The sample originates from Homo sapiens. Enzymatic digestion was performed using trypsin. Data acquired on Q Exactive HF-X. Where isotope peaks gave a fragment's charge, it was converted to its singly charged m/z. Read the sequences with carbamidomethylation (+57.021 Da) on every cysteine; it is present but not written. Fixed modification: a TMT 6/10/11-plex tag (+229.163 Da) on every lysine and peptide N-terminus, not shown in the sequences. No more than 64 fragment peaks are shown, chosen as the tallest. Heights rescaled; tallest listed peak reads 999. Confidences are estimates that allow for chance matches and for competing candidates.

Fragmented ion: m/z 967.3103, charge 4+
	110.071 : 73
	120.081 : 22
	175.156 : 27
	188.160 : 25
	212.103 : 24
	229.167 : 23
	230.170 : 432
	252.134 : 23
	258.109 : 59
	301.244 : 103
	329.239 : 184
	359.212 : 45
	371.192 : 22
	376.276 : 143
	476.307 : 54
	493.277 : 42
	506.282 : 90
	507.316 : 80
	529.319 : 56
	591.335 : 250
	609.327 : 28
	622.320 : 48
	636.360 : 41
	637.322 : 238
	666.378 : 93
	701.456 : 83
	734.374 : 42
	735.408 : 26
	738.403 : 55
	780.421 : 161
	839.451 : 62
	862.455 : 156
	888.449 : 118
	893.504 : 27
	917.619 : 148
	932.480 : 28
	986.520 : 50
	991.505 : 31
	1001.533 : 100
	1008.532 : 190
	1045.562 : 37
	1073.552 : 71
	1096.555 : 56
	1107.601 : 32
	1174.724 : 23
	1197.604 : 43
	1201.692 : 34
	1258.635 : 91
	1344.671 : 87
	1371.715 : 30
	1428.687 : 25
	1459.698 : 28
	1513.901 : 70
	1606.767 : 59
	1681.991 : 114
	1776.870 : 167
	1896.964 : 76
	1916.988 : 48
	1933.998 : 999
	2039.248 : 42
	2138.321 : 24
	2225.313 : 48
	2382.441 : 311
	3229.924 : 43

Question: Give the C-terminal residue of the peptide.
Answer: Lysine, written K.

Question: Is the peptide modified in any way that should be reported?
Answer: No modification to report.

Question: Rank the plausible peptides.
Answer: EFMPPGLQELIPFVKPAPIEQEPSKK (99%)

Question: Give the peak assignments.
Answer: 376.276 -> y1; 917.619 -> y4; 1174.724 -> y6; 1513.901 -> y9; 1681.991 -> y11; 2039.248 -> y12; 2138.321 -> y13; 2382.441 -> y15; 3229.924 -> y23; 359.212 -> b1; 506.282 -> b2; 637.322 -> b3; 734.374 -> b4; 888.449 -> b6; 1001.533 -> b7; 1258.635 -> b9; 1371.715 -> b10; 609.327 -> a3; 252.134 -> int PPG; 371.192 -> int LQE; 493.277 -> int PPGLQ; 622.320 -> int PPGLQE; 701.456 -> int PFVK; 120.081 -> imm F; 230.170 -> intact tag